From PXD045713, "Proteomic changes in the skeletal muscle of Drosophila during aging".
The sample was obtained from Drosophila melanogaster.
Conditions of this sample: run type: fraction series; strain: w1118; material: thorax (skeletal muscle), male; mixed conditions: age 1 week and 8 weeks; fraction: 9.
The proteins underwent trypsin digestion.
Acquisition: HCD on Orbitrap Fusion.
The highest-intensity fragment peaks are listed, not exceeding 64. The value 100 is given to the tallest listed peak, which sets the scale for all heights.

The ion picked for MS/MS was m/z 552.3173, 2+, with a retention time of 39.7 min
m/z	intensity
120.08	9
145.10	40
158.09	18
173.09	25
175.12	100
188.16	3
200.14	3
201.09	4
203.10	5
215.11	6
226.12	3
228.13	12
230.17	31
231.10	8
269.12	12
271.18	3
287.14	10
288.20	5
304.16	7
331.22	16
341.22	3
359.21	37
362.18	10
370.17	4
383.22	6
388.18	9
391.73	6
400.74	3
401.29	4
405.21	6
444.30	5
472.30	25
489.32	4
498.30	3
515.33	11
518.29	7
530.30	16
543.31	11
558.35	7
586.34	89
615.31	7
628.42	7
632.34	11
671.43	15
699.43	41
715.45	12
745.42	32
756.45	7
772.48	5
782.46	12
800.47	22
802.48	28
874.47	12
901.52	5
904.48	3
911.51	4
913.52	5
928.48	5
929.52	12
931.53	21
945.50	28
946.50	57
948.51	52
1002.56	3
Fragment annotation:
y1 175.12
y2 304.16
y3 405.21
y4 518.29
y5 632.34
y6 745.42
b1 359.21
b2 472.30
b3 586.34
b4 699.43
b5 800.47
b6 929.52
y1-17 158.09
y2-17 287.14
y3-17 388.18
y5-17 615.31
b5-18 782.46
b6-18 911.51
a1 331.22
a2 444.30
a3 558.35
a4 671.43
a5 772.48
a6 901.52
precursor-18^2 543.31
internal-LN-28 200.14
internal-TE-28 203.10
internal-LN 228.13
internal-TE 231.10
internal-LNL 341.22
cleaved tag 230.17
Matches:
1. [TMT6plex]-ELNLTER (almost certain, 99%)
Calculated monoisotopic mass: 1102.6185 Da
Mass error: +1.4 ppm
Intensity explained: 58%
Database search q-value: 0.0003
Measured neutral mass: 1102.620 Da